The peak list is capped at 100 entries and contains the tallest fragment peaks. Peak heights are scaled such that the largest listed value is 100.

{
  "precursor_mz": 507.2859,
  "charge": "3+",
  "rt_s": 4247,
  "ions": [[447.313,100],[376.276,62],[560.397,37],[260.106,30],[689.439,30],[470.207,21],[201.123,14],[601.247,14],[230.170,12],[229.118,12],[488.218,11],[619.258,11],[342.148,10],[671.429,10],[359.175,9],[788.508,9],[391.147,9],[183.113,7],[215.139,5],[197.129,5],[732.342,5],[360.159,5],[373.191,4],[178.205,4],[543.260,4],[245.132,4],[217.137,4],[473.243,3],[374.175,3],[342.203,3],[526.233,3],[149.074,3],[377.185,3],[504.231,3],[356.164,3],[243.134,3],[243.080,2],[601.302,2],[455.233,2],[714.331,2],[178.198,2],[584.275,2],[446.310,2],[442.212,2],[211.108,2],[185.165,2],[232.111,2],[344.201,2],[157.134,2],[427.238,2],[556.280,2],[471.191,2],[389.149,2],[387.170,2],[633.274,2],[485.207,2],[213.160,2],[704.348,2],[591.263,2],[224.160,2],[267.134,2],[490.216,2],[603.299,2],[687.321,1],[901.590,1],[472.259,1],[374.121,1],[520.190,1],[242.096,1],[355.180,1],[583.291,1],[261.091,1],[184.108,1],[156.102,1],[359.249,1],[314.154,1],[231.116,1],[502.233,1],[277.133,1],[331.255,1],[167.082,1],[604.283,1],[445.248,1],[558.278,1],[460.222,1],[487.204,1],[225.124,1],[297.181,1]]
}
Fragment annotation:
- int LV-CO, 185.17
- a2, 201.12
- b2-H2O, 211.11
- int LV, 213.16
- int EL-CO, 215.14
- int ML-CO, 217.14
- y2(2+), 224.16
- int EL-H2O, 225.12
- b2, 229.12
- cleaved tag, 230.17
- int VM, 231.12
- int MQ-CO, 232.11
- int EL, 243.13
- int ML, 245.13
- int MQ, 260.11
- b3-H2O, 342.15
- int LVE, 342.20
- int MLV, 344.20
- int VMQ, 359.18
- y1-NH3, 359.25
- b3, 360.16
- int QML, 373.19
- y1, 376.28
- int MQM, 391.15
- y2, 447.31
- a4, 460.22
- b4-H2O, 470.21
- b4-NH3, 471.19
- int QMLV, 472.26
- int MLVE, 473.24
- b4, 488.22
- int VMQM, 490.22
- int MQML, 504.23
- y3, 560.40
- a5, 591.26
- b5-H2O, 601.25
- b5, 619.26
- y4-H2O, 671.43
- y4, 689.44
- a6, 704.35
- b6-H2O, 714.33
- b6, 732.34
- y5, 788.51
- y6, 901.59
Leading candidate: EVMQMLVELAK[+229.1629]
Certainty: secure, 99%
Mods: a TMT 6/10/11-plex tag on K11; Elemental formula: C64[13C]4H119N14[15N]O19S2; Monoisotopic mass: 1518.8353 Da; Matched intensity: 84%; Bonds covered: 9 of 10

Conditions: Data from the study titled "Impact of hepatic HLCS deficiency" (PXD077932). The specimen is from Mus musculus. Recorded for this sample: run type: fraction series; material: liver; genotype: Hlcs floxed; time: 24 h fasted; tmt mix: eGFP-injected control and iCre-injected Hlcs liver knockout; fraction: 4. Enzymatic digestion was performed using trypsin. Acquisition: HCD on Orbitrap Fusion Lumos.